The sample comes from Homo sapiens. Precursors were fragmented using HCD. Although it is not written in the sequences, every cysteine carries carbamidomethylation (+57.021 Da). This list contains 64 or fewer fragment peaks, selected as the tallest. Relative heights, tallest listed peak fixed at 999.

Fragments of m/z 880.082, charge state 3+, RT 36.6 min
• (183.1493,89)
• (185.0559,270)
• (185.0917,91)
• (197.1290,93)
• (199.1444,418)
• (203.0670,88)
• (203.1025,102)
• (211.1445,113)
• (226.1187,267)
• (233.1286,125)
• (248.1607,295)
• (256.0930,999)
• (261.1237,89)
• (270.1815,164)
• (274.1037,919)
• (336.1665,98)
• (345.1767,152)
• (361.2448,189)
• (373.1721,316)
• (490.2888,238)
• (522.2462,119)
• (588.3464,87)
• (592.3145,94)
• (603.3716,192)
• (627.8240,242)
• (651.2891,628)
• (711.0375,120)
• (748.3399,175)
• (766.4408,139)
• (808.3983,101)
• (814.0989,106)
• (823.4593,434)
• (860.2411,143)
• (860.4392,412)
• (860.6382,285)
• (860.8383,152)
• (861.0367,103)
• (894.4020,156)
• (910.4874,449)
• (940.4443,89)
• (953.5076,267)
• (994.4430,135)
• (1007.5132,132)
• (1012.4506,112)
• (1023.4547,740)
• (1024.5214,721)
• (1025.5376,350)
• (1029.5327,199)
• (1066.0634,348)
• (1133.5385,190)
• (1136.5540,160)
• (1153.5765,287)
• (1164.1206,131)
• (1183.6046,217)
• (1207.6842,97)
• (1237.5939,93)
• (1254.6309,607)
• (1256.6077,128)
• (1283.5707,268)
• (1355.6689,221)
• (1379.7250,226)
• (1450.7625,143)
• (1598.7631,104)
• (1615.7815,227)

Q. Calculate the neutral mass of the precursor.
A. 2637.224 Da = 3 × (m/z − 1.00728).

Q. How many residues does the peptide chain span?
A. Length: 23 residues.

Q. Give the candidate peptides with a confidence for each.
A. DSAVPTHWEPYTTENSGYLEITK
ID confidence: 0.99

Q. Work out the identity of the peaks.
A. [(185.0559, "b2-H2O"), (185.0917, "internal-TT-H2O"), (197.1290, "internal-VP"), (203.0670, "b2"), (203.1025, "internal-TT"), (233.1286, "internal-PY-CO"), (248.1607, "y2"), (256.0930, "b3-H2O"), (261.1237, "internal-PY"), (274.1037, "b3"), (336.1665, "internal-PTH"), (345.1767, "a4"), (361.2448, "y3"), (373.1721, "b4"), (490.2888, "y4"), (522.2462, "internal-PTHW"), (603.3716, "y5"), (651.2891, "internal-PTHWE"), (748.3399, "internal-PTHWEP"), (766.4408, "y6"), (808.3983, "y14 2+"), (823.4593, "y7"), (894.4020, "b8"), (910.4874, "y8"), (1007.5132, "y9-NH3"), (1023.4547, "b9"), (1133.5385, "y19 2+"), (1136.5540, "y10-NH3"), (1153.5765, "y10"), (1237.5939, "y11-NH3"), (1254.6309, "y11"), (1283.5707, "b11"), (1355.6689, "y12"), (1598.7631, "y14-NH3"), (1615.7815, "y14")]